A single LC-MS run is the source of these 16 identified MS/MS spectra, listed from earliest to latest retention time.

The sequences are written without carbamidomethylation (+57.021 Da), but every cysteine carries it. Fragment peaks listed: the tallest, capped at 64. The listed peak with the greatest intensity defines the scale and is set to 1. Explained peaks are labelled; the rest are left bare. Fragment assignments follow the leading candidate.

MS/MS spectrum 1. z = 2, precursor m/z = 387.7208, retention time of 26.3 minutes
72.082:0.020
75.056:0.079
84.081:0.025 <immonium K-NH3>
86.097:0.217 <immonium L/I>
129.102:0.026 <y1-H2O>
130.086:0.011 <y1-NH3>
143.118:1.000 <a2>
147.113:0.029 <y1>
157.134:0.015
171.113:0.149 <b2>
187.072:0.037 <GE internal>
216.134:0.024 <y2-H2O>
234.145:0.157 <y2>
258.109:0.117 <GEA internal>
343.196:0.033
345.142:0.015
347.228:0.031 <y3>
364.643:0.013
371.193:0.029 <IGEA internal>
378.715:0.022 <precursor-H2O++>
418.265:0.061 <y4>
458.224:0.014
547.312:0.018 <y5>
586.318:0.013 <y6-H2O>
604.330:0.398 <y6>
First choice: GIGEAISK
Estimated confidence: confident, 99%

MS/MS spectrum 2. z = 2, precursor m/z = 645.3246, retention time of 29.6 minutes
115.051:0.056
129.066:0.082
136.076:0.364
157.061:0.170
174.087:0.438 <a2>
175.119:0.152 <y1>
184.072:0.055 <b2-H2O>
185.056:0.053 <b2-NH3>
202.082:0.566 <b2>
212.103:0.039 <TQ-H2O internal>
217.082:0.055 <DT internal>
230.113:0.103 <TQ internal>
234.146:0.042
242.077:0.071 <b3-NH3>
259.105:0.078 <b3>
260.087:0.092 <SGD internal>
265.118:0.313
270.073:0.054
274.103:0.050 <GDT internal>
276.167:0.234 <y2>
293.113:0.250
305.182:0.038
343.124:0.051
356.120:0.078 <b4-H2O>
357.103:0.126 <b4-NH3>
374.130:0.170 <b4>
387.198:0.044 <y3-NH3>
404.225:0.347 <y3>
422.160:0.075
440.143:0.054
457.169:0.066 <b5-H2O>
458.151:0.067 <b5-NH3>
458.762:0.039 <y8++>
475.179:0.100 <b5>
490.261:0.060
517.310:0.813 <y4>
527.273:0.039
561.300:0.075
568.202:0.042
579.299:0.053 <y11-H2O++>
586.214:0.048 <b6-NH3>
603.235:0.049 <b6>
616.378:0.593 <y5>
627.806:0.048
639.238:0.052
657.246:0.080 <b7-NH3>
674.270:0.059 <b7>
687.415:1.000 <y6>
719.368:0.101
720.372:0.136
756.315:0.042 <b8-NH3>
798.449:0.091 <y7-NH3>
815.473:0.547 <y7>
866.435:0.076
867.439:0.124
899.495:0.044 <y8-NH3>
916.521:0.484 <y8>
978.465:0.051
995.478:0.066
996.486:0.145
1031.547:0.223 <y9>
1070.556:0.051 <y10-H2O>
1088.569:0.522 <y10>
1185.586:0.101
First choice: NSGDTQAVLQTR
Estimated confidence: confident, 99%
Apparently also in the isolation window: YEEFGTAGQASK/2 at m/z 644.29, with y2 234.146, b2 293.113, y3 305.182, y5 490.261, y6 561.300, y8 719.368, y9 866.435, y10 995.478

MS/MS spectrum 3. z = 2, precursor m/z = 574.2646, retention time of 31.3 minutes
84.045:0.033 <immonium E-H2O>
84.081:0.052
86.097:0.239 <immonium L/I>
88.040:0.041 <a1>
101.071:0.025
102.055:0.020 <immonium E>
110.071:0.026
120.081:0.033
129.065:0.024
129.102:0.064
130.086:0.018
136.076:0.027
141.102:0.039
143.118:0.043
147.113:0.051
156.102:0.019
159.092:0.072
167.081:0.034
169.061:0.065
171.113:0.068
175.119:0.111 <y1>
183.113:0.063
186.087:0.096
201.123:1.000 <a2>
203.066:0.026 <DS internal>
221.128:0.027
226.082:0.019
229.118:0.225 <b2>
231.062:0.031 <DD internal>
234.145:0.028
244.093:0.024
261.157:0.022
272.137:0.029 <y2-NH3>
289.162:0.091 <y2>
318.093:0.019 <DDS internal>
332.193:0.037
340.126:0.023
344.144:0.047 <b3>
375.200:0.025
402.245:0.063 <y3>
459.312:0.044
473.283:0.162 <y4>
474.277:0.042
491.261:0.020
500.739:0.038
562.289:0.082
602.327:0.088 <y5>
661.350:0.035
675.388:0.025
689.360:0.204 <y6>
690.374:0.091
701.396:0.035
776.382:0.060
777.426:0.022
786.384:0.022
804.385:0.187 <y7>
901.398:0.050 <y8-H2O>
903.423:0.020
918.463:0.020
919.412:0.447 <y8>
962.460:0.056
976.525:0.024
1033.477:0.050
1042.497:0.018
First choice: DLDDSEAINR
Estimated confidence: confident, 99%

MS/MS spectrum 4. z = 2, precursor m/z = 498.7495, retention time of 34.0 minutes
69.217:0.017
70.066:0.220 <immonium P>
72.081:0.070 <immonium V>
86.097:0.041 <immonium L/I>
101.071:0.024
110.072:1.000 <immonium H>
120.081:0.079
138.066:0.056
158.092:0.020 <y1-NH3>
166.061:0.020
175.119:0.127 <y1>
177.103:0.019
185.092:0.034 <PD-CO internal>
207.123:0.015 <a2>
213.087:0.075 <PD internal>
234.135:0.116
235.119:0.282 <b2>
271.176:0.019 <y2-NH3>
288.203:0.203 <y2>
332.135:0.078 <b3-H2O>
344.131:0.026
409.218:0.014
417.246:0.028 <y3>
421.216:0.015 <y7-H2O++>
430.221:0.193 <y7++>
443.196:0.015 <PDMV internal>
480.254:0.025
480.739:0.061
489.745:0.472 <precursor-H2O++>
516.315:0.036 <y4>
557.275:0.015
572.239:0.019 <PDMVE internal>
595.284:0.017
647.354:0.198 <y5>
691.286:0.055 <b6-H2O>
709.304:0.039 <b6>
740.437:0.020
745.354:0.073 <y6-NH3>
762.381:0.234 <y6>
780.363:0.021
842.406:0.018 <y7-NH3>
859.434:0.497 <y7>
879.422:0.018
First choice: HPDMVELR
Estimated confidence: confident, 99%

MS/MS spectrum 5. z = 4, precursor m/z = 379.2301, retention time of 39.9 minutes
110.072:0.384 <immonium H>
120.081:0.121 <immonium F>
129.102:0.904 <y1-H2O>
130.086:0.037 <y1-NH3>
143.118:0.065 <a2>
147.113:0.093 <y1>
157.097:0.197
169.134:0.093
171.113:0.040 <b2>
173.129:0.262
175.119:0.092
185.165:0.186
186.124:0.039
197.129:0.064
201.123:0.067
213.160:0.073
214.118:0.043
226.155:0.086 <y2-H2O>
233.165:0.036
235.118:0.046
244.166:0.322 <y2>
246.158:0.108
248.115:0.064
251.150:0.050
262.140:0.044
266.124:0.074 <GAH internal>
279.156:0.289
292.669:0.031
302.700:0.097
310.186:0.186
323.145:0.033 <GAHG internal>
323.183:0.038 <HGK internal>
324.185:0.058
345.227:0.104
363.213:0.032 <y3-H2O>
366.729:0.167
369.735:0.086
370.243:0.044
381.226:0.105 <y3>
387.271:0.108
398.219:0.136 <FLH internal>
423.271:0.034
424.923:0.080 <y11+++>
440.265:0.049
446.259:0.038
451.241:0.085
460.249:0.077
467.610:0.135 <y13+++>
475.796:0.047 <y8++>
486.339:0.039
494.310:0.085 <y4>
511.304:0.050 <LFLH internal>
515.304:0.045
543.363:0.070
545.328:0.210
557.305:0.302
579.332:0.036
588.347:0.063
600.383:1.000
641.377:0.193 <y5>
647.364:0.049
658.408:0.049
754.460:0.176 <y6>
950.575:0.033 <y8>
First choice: IGAHGKPVLFLHPK
Estimated confidence: confident, 99%
Apparently also in the isolation window: GVGGVVLR/2 at m/z 378.74, with b2 157.097, y1 175.119, b3 214.118, y3 387.271, y4 486.339, y5 543.363, y6 600.383

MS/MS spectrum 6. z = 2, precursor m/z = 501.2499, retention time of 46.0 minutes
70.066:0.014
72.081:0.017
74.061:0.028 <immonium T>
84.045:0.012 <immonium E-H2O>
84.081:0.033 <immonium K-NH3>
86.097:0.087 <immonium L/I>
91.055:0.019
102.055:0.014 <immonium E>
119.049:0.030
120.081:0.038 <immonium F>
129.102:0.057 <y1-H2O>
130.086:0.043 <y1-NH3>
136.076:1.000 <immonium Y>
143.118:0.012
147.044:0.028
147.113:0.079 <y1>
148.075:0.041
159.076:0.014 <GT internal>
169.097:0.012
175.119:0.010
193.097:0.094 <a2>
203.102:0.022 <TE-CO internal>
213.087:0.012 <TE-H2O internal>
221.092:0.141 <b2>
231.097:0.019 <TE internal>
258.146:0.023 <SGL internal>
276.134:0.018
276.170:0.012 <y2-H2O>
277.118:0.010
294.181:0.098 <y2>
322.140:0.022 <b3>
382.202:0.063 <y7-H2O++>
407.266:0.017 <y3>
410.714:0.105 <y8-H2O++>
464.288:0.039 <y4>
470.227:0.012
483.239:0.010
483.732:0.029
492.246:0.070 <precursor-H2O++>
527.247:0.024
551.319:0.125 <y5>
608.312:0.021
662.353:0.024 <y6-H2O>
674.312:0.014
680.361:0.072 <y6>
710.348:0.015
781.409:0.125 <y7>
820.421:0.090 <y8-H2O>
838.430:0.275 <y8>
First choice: YGTESGLFK
Estimated confidence: confident, 99%

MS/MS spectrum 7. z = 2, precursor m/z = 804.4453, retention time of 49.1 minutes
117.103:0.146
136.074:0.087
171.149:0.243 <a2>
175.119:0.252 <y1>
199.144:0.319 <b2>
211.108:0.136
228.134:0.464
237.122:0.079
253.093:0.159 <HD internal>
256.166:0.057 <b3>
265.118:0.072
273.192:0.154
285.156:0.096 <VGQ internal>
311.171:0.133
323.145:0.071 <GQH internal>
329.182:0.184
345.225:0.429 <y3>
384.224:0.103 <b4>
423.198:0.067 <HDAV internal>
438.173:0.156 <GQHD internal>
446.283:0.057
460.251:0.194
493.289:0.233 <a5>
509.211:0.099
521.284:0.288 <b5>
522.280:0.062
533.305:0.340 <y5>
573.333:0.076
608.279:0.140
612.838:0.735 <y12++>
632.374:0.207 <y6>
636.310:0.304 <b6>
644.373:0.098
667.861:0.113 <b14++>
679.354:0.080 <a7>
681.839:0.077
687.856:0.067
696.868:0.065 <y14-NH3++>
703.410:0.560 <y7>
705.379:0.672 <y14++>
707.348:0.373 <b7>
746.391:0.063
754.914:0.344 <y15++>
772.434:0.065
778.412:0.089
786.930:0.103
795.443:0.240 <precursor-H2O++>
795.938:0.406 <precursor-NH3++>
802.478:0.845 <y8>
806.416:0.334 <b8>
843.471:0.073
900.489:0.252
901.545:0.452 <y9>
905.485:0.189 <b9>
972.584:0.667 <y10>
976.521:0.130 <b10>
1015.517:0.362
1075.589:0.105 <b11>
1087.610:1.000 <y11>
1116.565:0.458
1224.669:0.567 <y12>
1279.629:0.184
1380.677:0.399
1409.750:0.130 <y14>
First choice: VVGQHDAVVAVSTAVR
Estimated confidence: confident, 99%

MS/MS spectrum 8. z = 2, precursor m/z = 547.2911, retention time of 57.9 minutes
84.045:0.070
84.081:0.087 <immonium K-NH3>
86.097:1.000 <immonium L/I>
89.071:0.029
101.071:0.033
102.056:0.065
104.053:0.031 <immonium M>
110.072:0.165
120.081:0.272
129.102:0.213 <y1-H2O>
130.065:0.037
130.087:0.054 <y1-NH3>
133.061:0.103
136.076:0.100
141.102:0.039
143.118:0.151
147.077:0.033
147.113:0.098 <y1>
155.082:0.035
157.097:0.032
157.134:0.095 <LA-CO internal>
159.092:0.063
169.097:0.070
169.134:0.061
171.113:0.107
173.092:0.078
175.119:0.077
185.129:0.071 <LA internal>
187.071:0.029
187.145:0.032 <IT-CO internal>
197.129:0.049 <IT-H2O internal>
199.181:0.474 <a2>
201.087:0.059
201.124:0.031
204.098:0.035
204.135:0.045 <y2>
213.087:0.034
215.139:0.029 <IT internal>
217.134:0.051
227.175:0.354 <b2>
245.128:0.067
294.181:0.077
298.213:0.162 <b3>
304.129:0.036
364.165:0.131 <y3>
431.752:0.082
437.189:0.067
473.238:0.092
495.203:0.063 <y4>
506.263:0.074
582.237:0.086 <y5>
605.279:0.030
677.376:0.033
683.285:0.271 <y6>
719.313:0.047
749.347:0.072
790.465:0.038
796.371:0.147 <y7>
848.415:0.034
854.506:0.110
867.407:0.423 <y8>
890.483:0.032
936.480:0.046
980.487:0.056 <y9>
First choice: ILAITSMCGK
Estimated confidence: confident, 99%

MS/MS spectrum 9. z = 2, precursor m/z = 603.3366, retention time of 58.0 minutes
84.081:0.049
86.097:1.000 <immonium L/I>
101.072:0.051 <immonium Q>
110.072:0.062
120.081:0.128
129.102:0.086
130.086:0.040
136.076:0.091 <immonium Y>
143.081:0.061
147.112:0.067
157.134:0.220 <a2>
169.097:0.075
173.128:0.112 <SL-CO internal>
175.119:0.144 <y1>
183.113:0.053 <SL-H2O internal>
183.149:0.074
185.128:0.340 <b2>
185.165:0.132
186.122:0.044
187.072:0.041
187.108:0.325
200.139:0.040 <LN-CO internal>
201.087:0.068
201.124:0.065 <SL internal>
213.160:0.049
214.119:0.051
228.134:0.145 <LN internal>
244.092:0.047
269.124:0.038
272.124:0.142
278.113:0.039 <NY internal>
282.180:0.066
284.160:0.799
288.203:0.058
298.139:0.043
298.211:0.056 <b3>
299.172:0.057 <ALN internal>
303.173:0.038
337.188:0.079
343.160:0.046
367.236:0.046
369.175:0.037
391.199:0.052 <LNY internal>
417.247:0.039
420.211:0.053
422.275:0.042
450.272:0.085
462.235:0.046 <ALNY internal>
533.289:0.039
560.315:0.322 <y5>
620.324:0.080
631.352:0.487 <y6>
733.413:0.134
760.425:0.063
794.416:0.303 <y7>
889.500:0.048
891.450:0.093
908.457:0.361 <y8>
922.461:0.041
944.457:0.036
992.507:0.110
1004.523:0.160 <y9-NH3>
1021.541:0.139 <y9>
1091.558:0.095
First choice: LALNYAGSLQR
Estimated confidence: confident, 99%

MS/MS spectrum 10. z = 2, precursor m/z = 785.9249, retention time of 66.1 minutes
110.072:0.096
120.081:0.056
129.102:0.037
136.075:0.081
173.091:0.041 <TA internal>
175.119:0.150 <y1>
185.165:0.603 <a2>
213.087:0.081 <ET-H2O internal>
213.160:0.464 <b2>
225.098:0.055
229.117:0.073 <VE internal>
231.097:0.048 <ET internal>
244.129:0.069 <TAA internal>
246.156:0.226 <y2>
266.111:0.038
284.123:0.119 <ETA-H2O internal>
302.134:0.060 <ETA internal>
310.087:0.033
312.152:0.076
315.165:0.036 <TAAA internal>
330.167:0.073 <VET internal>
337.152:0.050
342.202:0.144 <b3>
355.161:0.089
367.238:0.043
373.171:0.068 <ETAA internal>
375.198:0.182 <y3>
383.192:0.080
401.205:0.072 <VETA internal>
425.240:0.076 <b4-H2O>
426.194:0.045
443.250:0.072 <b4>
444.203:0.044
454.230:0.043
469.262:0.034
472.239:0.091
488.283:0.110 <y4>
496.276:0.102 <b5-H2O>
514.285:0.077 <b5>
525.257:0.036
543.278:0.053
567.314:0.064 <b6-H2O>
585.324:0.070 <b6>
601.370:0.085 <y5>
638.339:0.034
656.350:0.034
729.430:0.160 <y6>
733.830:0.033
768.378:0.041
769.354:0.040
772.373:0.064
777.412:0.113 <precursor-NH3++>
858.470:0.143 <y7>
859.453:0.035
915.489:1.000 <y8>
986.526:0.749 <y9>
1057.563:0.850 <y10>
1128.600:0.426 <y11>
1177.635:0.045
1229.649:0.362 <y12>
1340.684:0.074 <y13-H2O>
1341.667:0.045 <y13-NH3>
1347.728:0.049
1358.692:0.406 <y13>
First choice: IVETAAAGEQLLEAR
Estimated confidence: confident, 99%

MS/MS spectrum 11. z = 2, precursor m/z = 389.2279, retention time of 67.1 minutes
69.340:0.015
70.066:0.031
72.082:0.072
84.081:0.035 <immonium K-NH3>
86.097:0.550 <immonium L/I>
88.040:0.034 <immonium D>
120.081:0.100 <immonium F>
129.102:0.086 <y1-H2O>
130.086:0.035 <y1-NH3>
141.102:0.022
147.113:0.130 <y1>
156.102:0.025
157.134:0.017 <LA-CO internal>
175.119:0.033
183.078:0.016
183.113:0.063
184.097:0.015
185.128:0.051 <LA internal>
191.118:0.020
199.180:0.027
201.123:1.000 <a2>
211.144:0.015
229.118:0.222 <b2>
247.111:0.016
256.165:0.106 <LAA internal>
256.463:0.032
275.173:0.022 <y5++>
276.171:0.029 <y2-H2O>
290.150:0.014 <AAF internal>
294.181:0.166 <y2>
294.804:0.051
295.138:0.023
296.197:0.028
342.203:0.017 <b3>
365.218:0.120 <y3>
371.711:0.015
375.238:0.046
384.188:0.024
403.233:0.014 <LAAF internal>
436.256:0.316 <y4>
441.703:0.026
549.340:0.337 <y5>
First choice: IDLAAFK
Estimated confidence: confident, 98%

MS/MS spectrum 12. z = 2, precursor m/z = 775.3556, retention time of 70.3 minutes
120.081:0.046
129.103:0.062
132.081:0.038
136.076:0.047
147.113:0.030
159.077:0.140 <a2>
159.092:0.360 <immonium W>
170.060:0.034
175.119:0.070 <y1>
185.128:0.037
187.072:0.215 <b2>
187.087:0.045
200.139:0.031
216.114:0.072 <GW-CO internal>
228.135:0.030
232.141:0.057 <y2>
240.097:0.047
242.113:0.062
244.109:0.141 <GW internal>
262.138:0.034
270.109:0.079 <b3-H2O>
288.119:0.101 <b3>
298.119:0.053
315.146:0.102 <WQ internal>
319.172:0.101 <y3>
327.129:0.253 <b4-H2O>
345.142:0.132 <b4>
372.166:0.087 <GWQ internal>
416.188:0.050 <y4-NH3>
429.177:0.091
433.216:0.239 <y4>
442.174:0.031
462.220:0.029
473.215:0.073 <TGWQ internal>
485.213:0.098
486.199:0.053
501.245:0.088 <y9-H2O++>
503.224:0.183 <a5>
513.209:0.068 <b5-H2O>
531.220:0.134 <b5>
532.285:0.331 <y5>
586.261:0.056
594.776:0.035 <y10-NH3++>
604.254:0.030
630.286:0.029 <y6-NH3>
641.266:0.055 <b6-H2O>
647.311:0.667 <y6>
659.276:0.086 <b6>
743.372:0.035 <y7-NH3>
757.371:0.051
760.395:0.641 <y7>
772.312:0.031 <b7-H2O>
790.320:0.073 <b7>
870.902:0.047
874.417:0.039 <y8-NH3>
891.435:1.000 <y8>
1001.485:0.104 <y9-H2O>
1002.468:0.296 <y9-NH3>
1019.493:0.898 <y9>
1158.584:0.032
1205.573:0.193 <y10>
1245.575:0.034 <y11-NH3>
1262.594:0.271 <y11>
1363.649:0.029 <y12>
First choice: DATGWQMIDVNSGR
Estimated confidence: confident, 99%

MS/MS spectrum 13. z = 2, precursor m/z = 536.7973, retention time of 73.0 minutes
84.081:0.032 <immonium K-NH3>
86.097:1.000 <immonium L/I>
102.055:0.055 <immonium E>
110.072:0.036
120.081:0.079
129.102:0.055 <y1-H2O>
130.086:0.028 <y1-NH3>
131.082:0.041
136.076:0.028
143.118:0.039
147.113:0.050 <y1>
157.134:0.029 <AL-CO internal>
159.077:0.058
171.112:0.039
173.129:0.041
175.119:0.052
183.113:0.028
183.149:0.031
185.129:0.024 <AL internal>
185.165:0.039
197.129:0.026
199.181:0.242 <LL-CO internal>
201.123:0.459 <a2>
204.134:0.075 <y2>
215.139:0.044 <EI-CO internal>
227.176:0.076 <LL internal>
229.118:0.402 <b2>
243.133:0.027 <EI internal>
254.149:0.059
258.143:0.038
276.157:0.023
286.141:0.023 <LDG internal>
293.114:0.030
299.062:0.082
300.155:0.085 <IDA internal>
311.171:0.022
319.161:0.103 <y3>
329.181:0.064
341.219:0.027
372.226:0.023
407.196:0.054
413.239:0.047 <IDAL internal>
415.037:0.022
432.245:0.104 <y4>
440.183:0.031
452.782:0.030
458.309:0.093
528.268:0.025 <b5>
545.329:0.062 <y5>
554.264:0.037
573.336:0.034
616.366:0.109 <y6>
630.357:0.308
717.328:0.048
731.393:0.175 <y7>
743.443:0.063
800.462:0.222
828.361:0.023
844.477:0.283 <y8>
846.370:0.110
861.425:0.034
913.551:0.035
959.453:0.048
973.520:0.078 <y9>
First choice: VEIDALLDGK
Estimated confidence: confident, 99%
Apparently also in the isolation window: ASLGIGDGLLR/2 at m/z 536.31, with b2 159.077, y1 175.119, b4 329.181, y4 458.309, y5 573.336, y6 630.357, y7 743.443, y8 800.462, y9 913.551

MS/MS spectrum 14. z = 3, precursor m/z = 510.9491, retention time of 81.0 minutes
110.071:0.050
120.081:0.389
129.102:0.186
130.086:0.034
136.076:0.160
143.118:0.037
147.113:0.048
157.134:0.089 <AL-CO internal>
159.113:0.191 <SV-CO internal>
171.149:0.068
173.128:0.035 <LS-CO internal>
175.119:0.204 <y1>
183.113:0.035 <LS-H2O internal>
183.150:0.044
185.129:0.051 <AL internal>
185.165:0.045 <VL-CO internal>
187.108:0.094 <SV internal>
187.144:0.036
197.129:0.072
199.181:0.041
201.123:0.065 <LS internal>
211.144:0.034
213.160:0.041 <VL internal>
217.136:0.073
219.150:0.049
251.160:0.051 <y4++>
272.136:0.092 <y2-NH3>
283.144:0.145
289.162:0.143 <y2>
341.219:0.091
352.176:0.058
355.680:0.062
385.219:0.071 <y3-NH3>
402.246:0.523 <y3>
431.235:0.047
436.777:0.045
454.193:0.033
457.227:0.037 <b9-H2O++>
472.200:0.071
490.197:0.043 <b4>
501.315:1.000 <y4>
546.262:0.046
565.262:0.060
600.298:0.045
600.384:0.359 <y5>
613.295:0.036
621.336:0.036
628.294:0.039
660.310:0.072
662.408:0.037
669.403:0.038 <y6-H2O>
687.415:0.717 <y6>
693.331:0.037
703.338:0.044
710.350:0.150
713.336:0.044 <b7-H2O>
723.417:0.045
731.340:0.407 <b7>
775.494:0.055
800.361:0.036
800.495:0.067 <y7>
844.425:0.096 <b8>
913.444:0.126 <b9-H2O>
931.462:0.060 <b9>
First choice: MKDDLGALSVVLNR
Estimated confidence: confident, 98%

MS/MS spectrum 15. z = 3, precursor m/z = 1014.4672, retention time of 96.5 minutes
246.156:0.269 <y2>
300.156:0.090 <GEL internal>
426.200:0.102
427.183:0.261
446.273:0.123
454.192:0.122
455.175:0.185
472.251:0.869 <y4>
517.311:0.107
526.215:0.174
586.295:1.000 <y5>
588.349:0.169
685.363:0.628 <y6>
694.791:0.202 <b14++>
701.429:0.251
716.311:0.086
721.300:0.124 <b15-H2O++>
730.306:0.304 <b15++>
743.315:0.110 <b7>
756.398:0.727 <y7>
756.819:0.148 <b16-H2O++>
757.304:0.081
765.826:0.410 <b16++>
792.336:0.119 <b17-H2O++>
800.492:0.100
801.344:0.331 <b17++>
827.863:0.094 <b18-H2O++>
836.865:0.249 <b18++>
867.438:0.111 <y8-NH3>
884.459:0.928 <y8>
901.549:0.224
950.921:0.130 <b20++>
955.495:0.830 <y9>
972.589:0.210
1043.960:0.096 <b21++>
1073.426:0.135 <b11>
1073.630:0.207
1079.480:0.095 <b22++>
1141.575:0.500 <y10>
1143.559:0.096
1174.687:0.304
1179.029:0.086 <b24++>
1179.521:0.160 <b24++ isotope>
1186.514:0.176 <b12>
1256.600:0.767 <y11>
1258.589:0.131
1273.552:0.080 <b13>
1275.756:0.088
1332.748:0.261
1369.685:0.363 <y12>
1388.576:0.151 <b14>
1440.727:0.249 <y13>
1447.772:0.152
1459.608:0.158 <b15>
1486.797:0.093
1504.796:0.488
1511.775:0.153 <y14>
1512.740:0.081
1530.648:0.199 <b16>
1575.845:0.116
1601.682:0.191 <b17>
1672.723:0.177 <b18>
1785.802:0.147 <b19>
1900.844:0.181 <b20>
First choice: SQGAFDHGSGELSDAAAALDWAQAVNPEAR
Estimated confidence: confident, 99%

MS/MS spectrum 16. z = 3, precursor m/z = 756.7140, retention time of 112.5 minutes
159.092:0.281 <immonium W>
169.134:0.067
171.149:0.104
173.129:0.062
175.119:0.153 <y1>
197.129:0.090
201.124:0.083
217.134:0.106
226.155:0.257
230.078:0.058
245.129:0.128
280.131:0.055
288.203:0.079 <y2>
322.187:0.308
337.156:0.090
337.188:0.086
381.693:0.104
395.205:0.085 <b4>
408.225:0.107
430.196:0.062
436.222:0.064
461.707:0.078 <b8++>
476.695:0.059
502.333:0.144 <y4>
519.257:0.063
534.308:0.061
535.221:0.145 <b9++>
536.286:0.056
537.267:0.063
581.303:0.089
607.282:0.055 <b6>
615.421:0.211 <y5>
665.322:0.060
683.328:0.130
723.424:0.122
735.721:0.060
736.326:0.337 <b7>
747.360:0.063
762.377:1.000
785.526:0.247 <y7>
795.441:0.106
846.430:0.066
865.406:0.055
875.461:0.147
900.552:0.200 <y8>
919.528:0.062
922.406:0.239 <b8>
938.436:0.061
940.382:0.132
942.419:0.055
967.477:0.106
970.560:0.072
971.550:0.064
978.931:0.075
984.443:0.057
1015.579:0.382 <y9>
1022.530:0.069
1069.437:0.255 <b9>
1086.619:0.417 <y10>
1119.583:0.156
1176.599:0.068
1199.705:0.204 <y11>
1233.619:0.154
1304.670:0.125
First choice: HGLSPDEWM[+15.9949]IADDGLLTLIR
Estimated confidence: confident, 99%

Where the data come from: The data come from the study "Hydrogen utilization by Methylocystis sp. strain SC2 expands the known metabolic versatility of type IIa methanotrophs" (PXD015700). Sampled organism(s): Methylocystis hydrogenophila. Cell pellets lysed by sonication in 2% sodium deoxycholate with TCEP at 95 °C, alkylated with iodoacetamide, digested with LysC and trypsin, SDC removed with TFA, C18 desalted; label-free LC-MS/MS on Q Exactive. Sample conditions: strain: SC2; material: cells. The proteins underwent trypsin digestion. Data were collected on Q Exactive.